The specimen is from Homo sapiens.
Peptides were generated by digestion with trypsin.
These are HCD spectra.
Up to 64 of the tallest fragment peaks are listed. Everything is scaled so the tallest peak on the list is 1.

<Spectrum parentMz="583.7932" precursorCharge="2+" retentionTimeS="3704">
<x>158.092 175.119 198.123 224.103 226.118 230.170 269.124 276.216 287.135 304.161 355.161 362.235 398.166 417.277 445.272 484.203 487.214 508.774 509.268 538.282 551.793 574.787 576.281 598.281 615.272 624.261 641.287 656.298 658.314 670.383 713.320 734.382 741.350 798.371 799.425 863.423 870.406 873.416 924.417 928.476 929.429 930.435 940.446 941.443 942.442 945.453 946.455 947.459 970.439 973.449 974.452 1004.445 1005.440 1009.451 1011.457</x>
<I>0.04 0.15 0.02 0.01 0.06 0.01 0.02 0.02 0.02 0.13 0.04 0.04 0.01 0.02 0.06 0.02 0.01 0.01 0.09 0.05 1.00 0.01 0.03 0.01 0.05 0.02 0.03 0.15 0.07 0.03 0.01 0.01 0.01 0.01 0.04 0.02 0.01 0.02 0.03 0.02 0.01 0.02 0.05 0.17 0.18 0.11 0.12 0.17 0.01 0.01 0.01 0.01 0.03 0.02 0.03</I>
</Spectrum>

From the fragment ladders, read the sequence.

Precursor record: m/z 583.7932 | charge 2+ | neutral mass 1165.572 Da.

y series read C-terminus first; origin at water plus a proton (19.018):
y1 175.119: +156.101 = R
y2 304.161: +129.042 = E
y 658.314: +354.153 = an open gap
From the last y ion to the intact peptide (MH+): 508.27 = perhaps G + M(+15.99), after taking off the terminal +304.21 (order unknown)

From a start of one proton (1.007), the b ions read from the N-terminal end:
b1 362.235: +361.228 = G with the terminal +304.21
b2 509.268: +147.033 = M(+15.99)
b4 734.382: +225.114 = perhaps P + Q (order unknown)
b5 863.423: +129.041 = E
What remains between the final b ion and the whole peptide (MH+, less water)? 285.15 = perhaps E + R, or V + W (order unknown)

These singly charged ions give only part of the sequence: [TMTpro]-GM[Oxidation]<gap 225.114>EER.

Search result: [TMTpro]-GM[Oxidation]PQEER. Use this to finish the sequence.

The gap of 225.114 is PQ, calculated 225.111.
Whole peptide: calculated 1165.572 Da, measured 1165.572.

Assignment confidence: secure
Assigned peaks: [(175.12, "y1"), (304.16, "y2"), (658.31, "y5"), (362.24, "b1"), (509.27, "b2"), (734.38, "b4"), (863.42, "b5"), (158.09, "y1-NH3"), (287.14, "y2-NH3"), (641.29, "y5-NH3"), (741.35, "y6-CH4SO"), (445.27, "b2-CH4SO"), (670.38, "b4-CH4SO"), (799.43, "b5-CH4SO"), (974.45, "b6-H2O"), (551.79, "prec-CH4SO 2+"), (574.79, "prec-H2O 2+")]